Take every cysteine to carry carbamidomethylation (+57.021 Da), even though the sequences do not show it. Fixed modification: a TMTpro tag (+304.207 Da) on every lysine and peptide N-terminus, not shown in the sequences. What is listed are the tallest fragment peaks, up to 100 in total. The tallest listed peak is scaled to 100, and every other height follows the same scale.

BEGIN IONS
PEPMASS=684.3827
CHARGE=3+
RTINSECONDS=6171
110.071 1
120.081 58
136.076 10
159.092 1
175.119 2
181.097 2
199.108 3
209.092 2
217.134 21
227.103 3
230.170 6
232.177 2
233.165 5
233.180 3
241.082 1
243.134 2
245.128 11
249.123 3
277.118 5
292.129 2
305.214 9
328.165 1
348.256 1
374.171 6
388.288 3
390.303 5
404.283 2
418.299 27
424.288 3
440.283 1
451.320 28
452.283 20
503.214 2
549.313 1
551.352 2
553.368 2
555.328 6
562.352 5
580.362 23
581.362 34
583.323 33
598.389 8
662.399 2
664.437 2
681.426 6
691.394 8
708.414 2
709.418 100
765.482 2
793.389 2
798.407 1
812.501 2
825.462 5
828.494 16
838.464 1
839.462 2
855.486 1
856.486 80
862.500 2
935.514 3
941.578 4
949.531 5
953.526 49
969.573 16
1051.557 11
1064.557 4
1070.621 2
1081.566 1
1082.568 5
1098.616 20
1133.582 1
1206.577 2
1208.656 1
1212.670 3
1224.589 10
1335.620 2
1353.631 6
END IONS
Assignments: 451.320 [y1 +K], 580.362 [y2 +E], 953.526 [y5 +PFE], 1082.568 [y6 +E], 418.299 [b1 +L], 581.362 [b2 +Y], 709.418 [b3 +Q], 856.486 [b4 +F], 969.573 [b5 +I], 1098.616 [b6 +E], 562.352 [y2-H2O], 691.394 [y3-H2O], 838.464 [y4-H2O], 935.514 [y5-H2O], 1064.557 [y6-H2O], 839.462 [b4-NH3], 390.303 [a1], 553.368 [a2], 681.426 [a3], 828.494 [a4], 941.578 [a5], 1070.621 [a6], 199.108 [int. EP-CO], 209.092 [int. EP-H2O], 217.134 [int. PF-CO], 227.103 [int. EP], 243.134 [int. IE], 245.128 [int. PF], 249.123 [int. FE-CO], 277.118 [int. FE], 292.129 [int. YQ], 374.171 [int. EPF], 503.214 [int. EPFE], 120.081 [imm. F], 136.076 [imm. Y], 305.214 [whole tag]
Peptide call: LYQFIEPFEEK
Reliability: 0.99
PTMs: only the fixed ones
Mass error: -0.5 ppm
Share of listed intensity explained: 78%
Backbone bonds with an ion: 8 of 10
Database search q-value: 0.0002
Organism: Rattus norvegicus
Order taken from the database: P7-E9

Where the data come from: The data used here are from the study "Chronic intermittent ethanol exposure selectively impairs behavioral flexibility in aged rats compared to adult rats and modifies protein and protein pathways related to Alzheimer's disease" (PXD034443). Material from Rattus norvegicus was analysed. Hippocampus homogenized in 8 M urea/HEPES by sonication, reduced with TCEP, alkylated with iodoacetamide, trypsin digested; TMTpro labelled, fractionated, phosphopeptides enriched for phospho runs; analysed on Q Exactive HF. Recorded for this sample: material: hippocampus; time: young adult (8 weeks old at start); tmt mix: ethanol gavage and water gavage rats; fraction: 7. enzyme=trypsin. MS/MS acquired on Q Exactive HF.